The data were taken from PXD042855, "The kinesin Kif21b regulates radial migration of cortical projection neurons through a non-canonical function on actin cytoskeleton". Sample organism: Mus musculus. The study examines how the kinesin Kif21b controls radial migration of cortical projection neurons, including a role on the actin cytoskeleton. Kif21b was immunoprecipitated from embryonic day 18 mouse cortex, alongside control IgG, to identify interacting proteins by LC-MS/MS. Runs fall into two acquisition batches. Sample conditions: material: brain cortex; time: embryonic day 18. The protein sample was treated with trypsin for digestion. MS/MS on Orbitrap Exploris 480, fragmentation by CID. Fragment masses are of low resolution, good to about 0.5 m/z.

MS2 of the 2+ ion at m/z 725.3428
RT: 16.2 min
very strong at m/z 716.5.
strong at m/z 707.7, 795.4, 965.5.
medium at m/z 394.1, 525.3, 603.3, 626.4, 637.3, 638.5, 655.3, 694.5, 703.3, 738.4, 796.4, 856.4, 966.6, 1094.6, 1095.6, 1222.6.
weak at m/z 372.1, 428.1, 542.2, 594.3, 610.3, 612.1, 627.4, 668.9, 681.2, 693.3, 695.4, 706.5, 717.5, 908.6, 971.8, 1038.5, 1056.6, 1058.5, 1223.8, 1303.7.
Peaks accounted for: {"394.1": "y3 +SC[+57.0215]K", "637.3": "y5 +GW", "738.4": "y6 +T", "795.4": "y7 +G", "908.6": "y8 +I", "965.5": "y9 +G", "1094.6": "y10 +E", "1222.6": "y12 +GA", "612.1": "y12 2+", "668.9": "y13 2+ +N", "542.2": "b6", "655.3": "b7 +I", "1056.6": "b11", "1303.7": "b13 +SC[+57.0215]", "525.3": "b6-NH3", "638.5": "b7-NH3", "694.5": "b8-H2O", "1038.5": "b11-H2O", "716.5": "p-H2O 2+", "966.6": "y9 isotope", "1095.6": "y10 isotope", "1223.8": "y12 isotope"}
Putative IDs: {"INGAEGIGTGWSC[+57.0215]K": "secure, 99%"}
PTMs: carbamidomethylation on C13
Chemical formula: C61H96N18O21S
Monoisotopic mass: 1448.6718 Da
Precursor mass error: -0.5 ppm
Share of listed intensity explained: 71%
Backbone bonds with an ion: 10 of 13
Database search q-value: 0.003
Measured neutral mass: 1448.671 Da
Specificity: one end was not made by the enzyme
Order taken from the database: G3-A4, G10-W11, S12-C13